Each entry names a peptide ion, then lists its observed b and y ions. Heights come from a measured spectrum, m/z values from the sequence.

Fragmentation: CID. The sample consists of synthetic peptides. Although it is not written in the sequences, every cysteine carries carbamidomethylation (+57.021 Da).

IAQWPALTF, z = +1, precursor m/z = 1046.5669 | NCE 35
313.187|23 (b(3))
380.218|12 (y(3))
451.255|9 (y(4))
499.266|98 (b(4))
548.308|999 (y(5))
596.319|47 (b(5))
667.356|199 (b(6))
734.387|370 (y(6))
780.440|867 (b(7))
862.446|159 (y(7))
881.488|676 (b(8))
933.483|5 (y(8))

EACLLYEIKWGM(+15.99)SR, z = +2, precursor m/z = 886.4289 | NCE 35
262.151|17 (y(2))
361.118|147 (b(3))
409.186|47 (y(3))
447.237|12 (y(7)²⁺)
466.208|350 (y(4))
474.202|120 (b(4))
587.286|180 (b(5))
593.290|55 (y(9)²⁺)
649.832|50 (y(10)²⁺)
652.287|999 (y(5))
682.339|22 (b(11)²⁺)
706.374|89 (y(11)²⁺)
750.349|227 (b(6))
755.857|26 (b(12)²⁺)
780.382|705 (y(6))
786.389|260 (y(12)²⁺)
799.373|16 (b(13)²⁺)
821.908|152 (y(13)²⁺)
893.466|209 (y(7))
992.476|336 (b(8))
1022.509|508 (y(8))
1120.571|65 (b(9))
1185.572|926 (y(9))
1298.656|283 (y(10))
1306.650|344 (b(10))
1363.672|55 (b(11))
1411.740|91 (y(11))
1510.707|21 (b(12))
1571.771|8 (y(12))
1597.739|31 (b(13))
1642.808|7 (y(13))

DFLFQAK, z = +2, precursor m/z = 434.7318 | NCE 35
147.113|8 (y(1))
218.150|32 (y(2))
247.142|1 (y(4)²⁺)
263.103|489 (b(2))
303.684|13 (y(5)²⁺)
346.208|62 (y(3))
376.187|240 (b(3))
377.218|68 (y(6)²⁺)
493.277|562 (y(4))
523.255|37 (b(4))
606.361|999 (y(5))
651.314|15 (b(5))
722.351|21 (b(6))

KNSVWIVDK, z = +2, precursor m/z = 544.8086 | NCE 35
215.126|14 (b(4)²⁺)
243.145|51 (b(2))
262.140|221 (y(2))
308.166|4 (b(5)²⁺)
330.177|11 (b(3))
361.208|178 (y(3))
364.708|7 (b(6)²⁺)
380.224|4 (y(6)²⁺)
414.242|55 (b(7)²⁺)
423.740|14 (y(7)²⁺)
429.246|49 (b(4))
471.756|46 (b(8)²⁺)
474.292|116 (y(4))
615.325|49 (b(5))
660.372|284 (y(5))
728.409|141 (b(6))
759.440|111 (y(6))
827.477|200 (b(7))
846.472|390 (y(7))
942.504|279 (b(8))
960.515|999 (y(8))

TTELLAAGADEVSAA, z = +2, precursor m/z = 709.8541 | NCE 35
203.103|2 (b(2))
248.124|54 (y(3))
332.145|26 (b(3))
347.193|41 (y(4))
445.229|107 (b(4))
476.235|39 (y(5))
558.313|508 (b(5))
591.262|300 (y(6))
629.350|616 (b(6))
662.299|103 (y(7))
700.388|859 (b(7))
719.321|307 (y(8))
757.409|114 (b(8))
790.358|713 (y(9))
828.446|361 (b(9))
861.395|999 (y(10))
943.473|83 (b(10))
974.479|141 (y(11))
1072.516|100 (b(11))
1087.563|42 (y(12))
1171.584|318 (b(12))
1216.606|30 (y(13))
1258.616|116 (b(13))
1317.653|1 (y(14))
1329.653|3 (b(14))

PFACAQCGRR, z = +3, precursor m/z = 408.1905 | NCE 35
166.114|1 (y(2)²⁺)
175.119|16 (y(1))
194.624|2 (y(3)²⁺)
245.128|108 (b(2))
274.640|7 (y(4)²⁺)
316.166|26 (b(3))
331.220|4 (y(2))
338.669|12 (y(5)²⁺)
374.188|29 (y(6)²⁺)
388.242|20 (y(3))
454.203|112 (y(7)²⁺)
476.196|13 (b(4))
489.721|22 (y(8)²⁺)
524.726|13 (b(9)²⁺)
547.233|9 (b(5))
548.272|8 (y(4))
563.256|999 (y(9)²⁺)
675.292|3 (b(6))
676.331|2 (y(5))
747.368|1 (y(6))
835.323|1 (b(7))
892.344|1 (b(8))

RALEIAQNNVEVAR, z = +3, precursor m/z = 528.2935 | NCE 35
173.116|5 (y(3)²⁺)
175.119|59 (y(1))
228.146|7 (b(2))
237.637|1 (y(4)²⁺)
246.156|75 (y(2))
287.171|22 (y(5)²⁺)
292.182|13 (b(5)²⁺)
327.700|249 (b(6)²⁺)
341.230|15 (b(3))
344.193|18 (y(6)²⁺)
345.224|151 (y(3))
391.730|139 (b(7)²⁺)
401.214|116 (y(7)²⁺)
448.751|163 (b(8)²⁺)
465.244|188 (y(8)²⁺)
470.272|85 (b(4))
474.267|641 (y(4))
500.762|107 (y(9)²⁺)
505.773|480 (b(9)²⁺)
555.307|999 (b(10)²⁺)
573.336|244 (y(5))
583.356|231 (b(5))
619.828|179 (b(11)²⁺)
621.826|13 (y(11)²⁺)
654.393|198 (b(6))
669.362|120 (b(12)²⁺)
678.367|1 (y(12)²⁺)
687.378|138 (y(6))
704.881|133 (b(13)²⁺)
713.886|4 (y(13)²⁺)
782.452|113 (b(7))
801.421|147 (y(7))
896.495|31 (b(8))
929.480|56 (y(8))
1000.517|3 (y(9))
1010.538|25 (b(9))
1109.606|1 (b(10))

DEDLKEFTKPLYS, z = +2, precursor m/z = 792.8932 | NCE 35
245.077|146 (b(2))
269.113|144 (y(2))
360.104|877 (b(3))
382.197|7 (y(3))
428.234|15 (y(7)²⁺)
439.201|3 (b(7)²⁺)
473.188|293 (b(4))
479.250|733 (y(4))
556.803|166 (y(9)²⁺)
601.283|101 (b(5))
602.298|47 (b(10)²⁺)
607.345|400 (y(5))
613.345|506 (y(10)²⁺)
658.840|86 (b(11)²⁺)
670.858|324 (y(11)²⁺)
708.393|359 (y(6))
730.325|496 (b(6))
735.380|663 (y(12)²⁺)
740.372|414 (b(12)²⁺)
855.461|572 (y(7))
877.394|454 (b(7))
978.441|525 (b(8))
984.504|846 (y(8))
1106.536|999 (b(9))
1112.599|410 (y(9))
1203.589|25 (b(10))
1225.683|58 (y(10))
1316.673|139 (b(11))
1340.710|27 (y(11))
1479.737|3 (b(12))

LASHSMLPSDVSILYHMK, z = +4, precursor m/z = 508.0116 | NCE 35
147.113|6 (y(1))
185.128|39 (b(2))
193.430|4 (y(4)³⁺)
205.113|2 (b(4)²⁺)
208.110|2 (y(3)²⁺)
231.125|5 (y(5)³⁺)
248.629|10 (b(5)²⁺)
272.160|14 (b(3))
278.153|17 (y(2))
289.641|5 (y(4)²⁺)
314.150|30 (b(6)²⁺)
346.183|45 (y(5)²⁺)
369.195|7 (y(9)³⁺)
370.692|90 (b(7)²⁺)
398.206|10 (y(10)³⁺)
402.725|35 (y(6)²⁺)
409.219|41 (b(4))
415.212|47 (y(3))
419.218|26 (b(8)²⁺)
430.557|586 (y(11)³⁺)
446.241|80 (y(7)²⁺)
468.251|60 (y(12)³⁺)
495.776|16 (y(8)²⁺)
496.251|127 (b(5))
511.932|3 (y(13)³⁺)
520.247|24 (b(10)²⁺)
553.289|17 (y(9)²⁺)
569.782|48 (b(11)²⁺)
578.276|117 (y(4))
584.631|157 (b(16)³⁺)
586.629|67 (y(15)³⁺)
596.805|83 (y(10)²⁺)
613.298|53 (b(12)²⁺)
615.639|468 (y(16)³⁺)
627.292|175 (b(6))
628.311|63 (b(17)³⁺)
639.318|590 (y(17)³⁺)
645.332|999 (y(11)²⁺)
669.840|89 (b(13)²⁺)
691.360|95 (y(5))
701.874|66 (y(12)²⁺)
726.382|5 (b(14)²⁺)
740.376|142 (b(7))
767.394|10 (y(13)²⁺)
804.444|33 (y(6))
810.910|18 (y(14)²⁺)
837.429|6 (b(8))
876.443|7 (b(16)²⁺)
879.439|4 (y(15)²⁺)
891.476|28 (y(7))
924.461|3 (b(9))
990.544|1 (y(8))
1039.488|3 (b(10))
1192.603|1 (y(10))
1225.588|1 (b(12))
1289.656|2 (y(11))

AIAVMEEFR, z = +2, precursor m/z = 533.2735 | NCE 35
175.119|55 (y(1))
185.128|211 (b(2))
256.166|276 (b(3))
322.187|117 (y(2))
355.234|306 (b(4))
356.160|41 (y(5)²⁺)
405.694|15 (y(6)²⁺)
441.213|148 (y(7)²⁺)
451.230|70 (y(3))
486.274|192 (b(5))
580.273|277 (y(4))
615.317|82 (b(6))
711.313|730 (y(5))
744.360|91 (b(7))
810.381|267 (y(6))
881.419|999 (y(7))
891.428|59 (b(8))
994.503|3 (y(8))

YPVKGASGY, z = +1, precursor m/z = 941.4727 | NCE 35
261.123|2 (b(2))
326.135|42 (y(3))
360.192|169 (b(3))
397.172|3 (y(4))
454.193|25 (y(5))
488.287|420 (b(4))
545.308|113 (b(5))
582.288|999 (y(6))
616.345|561 (b(6))
681.357|195 (y(7))
703.377|528 (b(7))
760.399|527 (b(8))
778.409|320 (y(8))

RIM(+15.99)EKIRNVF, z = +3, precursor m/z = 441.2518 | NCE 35
166.086|517 (y(1))
209.118|32 (b(3)²⁺)
265.155|39 (y(2))
268.153|4 (y(4)²⁺)
270.192|95 (b(2))
273.639|14 (b(4)²⁺)
324.695|56 (y(5)²⁺)
379.198|21 (y(3))
388.742|120 (y(6)²⁺)
394.228|75 (b(6)²⁺)
417.228|160 (b(3))
453.264|13 (y(7)²⁺)
472.279|87 (b(7)²⁺)
526.781|39 (y(8)²⁺)
529.300|484 (b(8)²⁺)
535.299|301 (y(4))
546.270|292 (b(4))
578.835|999 (b(9)²⁺)
583.324|26 (y(9)²⁺)
648.383|495 (y(5))
674.365|98 (b(5))
776.478|22 (y(6))
787.449|4 (b(6))
905.520|11 (y(7))
1052.556|1 (y(8))